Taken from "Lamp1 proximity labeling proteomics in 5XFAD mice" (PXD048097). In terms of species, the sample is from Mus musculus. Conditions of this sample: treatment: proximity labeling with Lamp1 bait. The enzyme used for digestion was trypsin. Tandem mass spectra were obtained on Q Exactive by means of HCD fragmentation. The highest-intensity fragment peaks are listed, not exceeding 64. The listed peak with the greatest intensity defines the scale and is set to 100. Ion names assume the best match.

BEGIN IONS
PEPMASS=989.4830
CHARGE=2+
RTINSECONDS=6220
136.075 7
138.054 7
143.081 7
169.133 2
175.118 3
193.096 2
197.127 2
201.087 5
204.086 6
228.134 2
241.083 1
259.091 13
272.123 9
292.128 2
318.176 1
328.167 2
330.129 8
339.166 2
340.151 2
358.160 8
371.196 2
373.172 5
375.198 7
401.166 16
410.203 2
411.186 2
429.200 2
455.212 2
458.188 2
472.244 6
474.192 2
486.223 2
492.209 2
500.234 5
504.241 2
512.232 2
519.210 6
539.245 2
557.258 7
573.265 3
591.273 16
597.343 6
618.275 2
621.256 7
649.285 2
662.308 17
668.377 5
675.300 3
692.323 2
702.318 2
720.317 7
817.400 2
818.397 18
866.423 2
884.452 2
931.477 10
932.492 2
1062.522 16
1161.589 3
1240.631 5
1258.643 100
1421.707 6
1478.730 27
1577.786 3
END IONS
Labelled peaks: 318.176 is y4 | 375.198 is y5 | 504.241 is y6 | 591.273 is y7 | 662.308 is y8 | 818.397 is y9 | 931.477 is y10 | 1062.522 is y11 | 1161.589 is y12 | 1258.643 is y13 | 1421.707 is y14 | 1478.730 is y15 | 1577.786 is y16 | 143.081 is b2 | 272.123 is b3 | 401.166 is b4 | 500.234 is b5 | 557.258 is b6 | 720.317 is b7 | 573.265 is y7-H2O | 1240.631 is y13-H2O | 539.245 is b6-H2O | 373.172 is a4 | 692.323 is a7 | 169.133 is int(PV-CO) | 197.127 is int(PV) | 201.087 is int(AE) | 228.134 is int(K[Formyl]A) | 241.083 is int(EE-H2O) | 259.091 is int(EE) | 328.167 is int(PVM) | 330.129 is int(AEE) | 340.151 is int(EEV-H2O) | 358.160 is int(EEV) | 597.343 is int(PVMIK[Formyl]) | 668.377 is int(PVMIK[Formyl]A) | 136.075 is immonium Y
Candidate: AAEEVGYPVMIK[Formyl]ASEGGGGK - 90%
Mods: formylation on K12; Calculated monoisotopic mass: 1976.9513 Da; Mass error: +0.1 ppm; Share of listed intensity explained: 83%; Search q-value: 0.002; From protein: Acetyl-CoA carboxylase 1 (Acaca, Q5SWU9); Protein positions: 299-318; Protein's organism: Mus musculus; Neutral mass: 1976.951 Da